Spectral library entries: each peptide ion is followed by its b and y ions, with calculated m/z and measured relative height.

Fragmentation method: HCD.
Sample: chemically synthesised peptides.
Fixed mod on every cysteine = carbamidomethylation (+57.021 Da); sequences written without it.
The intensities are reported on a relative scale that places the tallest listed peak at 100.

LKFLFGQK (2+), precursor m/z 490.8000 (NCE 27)
147.113;6 y1
242.186;25 b2
275.171;2 y2
332.193;10 y3
389.255;9 b3
434.258;28 y7^2
479.261;18 y4
502.339;4 b4
592.345;19 y5
649.407;3 b5
739.414;100 y6
834.487;2 b7
867.509;5 y7

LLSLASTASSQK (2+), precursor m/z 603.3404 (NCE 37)
147.113;9 y1
227.175;76 b2
275.171;15 y2
314.207;41 b3
362.203;41 y3
449.235;53 y4
498.329;2 b5
520.273;35 y5
621.320;29 y6
708.352;79 y7
779.389;100 y8
892.473;26 y9
979.505;99 y10
1092.589;9 y11

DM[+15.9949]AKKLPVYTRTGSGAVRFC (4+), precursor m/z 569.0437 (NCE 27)
179.048;10 y1
263.070;10 b2
352.194;15 b6^2
400.720;5 b7^2
450.255;10 b8^2
524.265;70 y14^3
561.959;5 y15^3
590.297;10 b5
606.301;20 y11^2
671.035;20 y18^3
687.833;100 y12^2
703.381;20 b6
737.367;30 y13^2
785.893;50 y14^2

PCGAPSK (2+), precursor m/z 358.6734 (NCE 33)
147.113;32 y1
234.145;26 y2
258.091;22 b2
310.147;1 y6^2
315.112;31 b3
331.198;100 y3
386.149;55 b4
402.235;9 y4
459.256;22 y5
483.202;2 b5
570.234;2 b6
619.287;47 y6